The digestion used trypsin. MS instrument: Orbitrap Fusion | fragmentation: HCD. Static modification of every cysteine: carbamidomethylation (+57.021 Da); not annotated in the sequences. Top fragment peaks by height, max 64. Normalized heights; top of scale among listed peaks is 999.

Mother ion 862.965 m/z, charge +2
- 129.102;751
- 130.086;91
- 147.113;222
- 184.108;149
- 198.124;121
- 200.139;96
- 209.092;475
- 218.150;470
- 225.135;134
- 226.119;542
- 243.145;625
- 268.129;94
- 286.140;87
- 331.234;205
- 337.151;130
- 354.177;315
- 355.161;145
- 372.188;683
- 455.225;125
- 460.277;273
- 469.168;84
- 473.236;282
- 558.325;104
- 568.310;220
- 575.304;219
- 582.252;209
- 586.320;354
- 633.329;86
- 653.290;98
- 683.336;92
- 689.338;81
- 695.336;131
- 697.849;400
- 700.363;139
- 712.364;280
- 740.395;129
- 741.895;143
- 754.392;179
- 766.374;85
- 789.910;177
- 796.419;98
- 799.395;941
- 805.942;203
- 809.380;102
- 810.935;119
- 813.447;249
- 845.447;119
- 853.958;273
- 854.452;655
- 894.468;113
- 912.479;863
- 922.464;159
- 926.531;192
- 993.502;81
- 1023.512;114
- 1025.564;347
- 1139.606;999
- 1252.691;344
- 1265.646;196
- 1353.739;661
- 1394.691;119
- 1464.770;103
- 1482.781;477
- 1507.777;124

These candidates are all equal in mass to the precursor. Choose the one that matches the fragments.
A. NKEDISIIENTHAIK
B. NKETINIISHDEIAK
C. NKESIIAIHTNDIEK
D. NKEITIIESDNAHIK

Best fit: B
Counting the matched b and y ions gives 11 for A, 29 for B, 8 for C and 10 for D.

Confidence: 0.99
Interpreted peaks: y1 147.113 | y2 218.150 | y3 331.234 | y4 460.277 | y5 575.304 | y6 712.364 | y7 799.395 | y8 912.479 | y9 1025.564 | y10 1139.606 | y11 1252.691 | y12 1353.739 | y13 1482.781 | y13^2 741.895 | y14^2 805.942 | b2 243.145 | b3 372.188 | b4 473.236 | b5 586.320 | b6 700.363 | b7 813.447 | b8 926.531 | b11 1265.646 | b11^2 633.329 | b12 1394.691 | b12^2 697.849 | b13 1507.777 | b13^2 754.392 | b14^2 789.910 | y1-H2O 129.102 | y1-NH3 130.086 | y2-H2O 200.139 | y6-NH3 695.336 | y8-H2O 894.468 | y13-H2O 1464.770 | b2-H2O 225.135 | b2-NH3 226.119 | b3-H2O 354.177 | b3-NH3 355.161 | b4-H2O 455.225 | b5-H2O 568.310 | b6-NH3 683.336 | b7-NH3 796.419 | b12-NH3^2 689.338 | a5 558.325 | precursor-H2O^2 853.958 | precursor-NH3^2 854.452 | int(SHDE) 469.168